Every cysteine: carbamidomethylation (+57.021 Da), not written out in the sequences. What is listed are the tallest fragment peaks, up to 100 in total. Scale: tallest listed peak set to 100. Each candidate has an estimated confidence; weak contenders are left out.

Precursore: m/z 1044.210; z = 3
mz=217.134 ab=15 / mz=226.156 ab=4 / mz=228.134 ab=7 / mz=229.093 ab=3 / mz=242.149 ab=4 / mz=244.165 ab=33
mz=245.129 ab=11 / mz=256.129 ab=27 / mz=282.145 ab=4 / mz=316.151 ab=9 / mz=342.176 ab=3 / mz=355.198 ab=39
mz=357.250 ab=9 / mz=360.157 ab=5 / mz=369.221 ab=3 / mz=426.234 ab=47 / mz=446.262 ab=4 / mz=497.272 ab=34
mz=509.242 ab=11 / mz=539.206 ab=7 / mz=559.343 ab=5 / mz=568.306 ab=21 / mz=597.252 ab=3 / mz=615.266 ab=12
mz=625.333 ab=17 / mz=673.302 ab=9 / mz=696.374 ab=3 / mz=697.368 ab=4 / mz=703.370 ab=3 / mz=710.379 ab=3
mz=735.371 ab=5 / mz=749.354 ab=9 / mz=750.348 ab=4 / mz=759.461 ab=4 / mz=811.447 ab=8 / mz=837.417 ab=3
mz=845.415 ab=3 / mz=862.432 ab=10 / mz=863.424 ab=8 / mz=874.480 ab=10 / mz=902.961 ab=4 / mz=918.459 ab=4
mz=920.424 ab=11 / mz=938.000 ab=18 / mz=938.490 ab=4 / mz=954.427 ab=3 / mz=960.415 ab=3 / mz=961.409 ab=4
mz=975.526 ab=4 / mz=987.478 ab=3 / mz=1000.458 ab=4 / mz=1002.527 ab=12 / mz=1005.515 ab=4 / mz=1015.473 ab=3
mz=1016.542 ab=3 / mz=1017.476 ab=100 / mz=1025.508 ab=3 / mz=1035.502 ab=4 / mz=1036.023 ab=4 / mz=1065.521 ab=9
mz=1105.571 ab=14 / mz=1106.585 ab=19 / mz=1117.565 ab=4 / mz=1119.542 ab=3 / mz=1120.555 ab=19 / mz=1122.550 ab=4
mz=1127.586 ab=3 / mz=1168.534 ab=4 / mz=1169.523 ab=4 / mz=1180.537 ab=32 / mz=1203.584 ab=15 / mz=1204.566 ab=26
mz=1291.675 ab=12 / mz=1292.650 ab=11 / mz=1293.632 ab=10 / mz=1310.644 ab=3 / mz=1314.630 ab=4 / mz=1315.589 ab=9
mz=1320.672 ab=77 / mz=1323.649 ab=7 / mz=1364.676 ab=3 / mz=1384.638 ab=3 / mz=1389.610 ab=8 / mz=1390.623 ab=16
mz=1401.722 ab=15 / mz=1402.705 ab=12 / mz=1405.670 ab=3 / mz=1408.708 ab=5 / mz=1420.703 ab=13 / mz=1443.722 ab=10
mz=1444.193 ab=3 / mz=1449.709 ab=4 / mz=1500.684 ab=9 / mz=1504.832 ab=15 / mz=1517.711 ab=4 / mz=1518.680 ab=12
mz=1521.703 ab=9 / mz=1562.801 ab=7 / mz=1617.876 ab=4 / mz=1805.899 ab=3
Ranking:
  FPPSPLASKPTVSVSINNLYPGCENVSVR picked at isotope +1	90%
Molecular formula: C139H221N37O43S
Intensity explained: 24%
Bond coverage: 9 of 28
Source protein: Death-associated protein kinase 1 (DAPK1, P53355)
Precursor neutral mass: 3129.608 Da (M+1 peak)
Residues whose order the peaks leave open: F1-P2, S4-A7, S8-I16, G22-C23, E24-R29
Annotated peaks: {"217.134": "a2", "245.129": "b2", "282.145": "internal-PPS", "342.176": "b3", "509.242": "y9++", "696.374": "b14-NH3++", "703.370": "y6", "710.379": "b7", "920.424": "y8", "975.526": "b19++", "1000.458": "y9-NH3", "1017.476": "y9", "1106.585": "b11-NH3", "1180.537": "y10", "1293.632": "y11", "1390.623": "y12-NH3", "1521.703": "y13"}

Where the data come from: Biological source: Homo sapiens. Sample details: strain: OVISE; material: cultured cells; genotype: ARID1A mutant with tet-inducible wild-type ARID1A; treatment: vehicle (DMSO); time: 96 h; medium: RPMI 1640 with 10% fetal calf serum. The protease used was trypsin. Fragment ions were generated by HCD.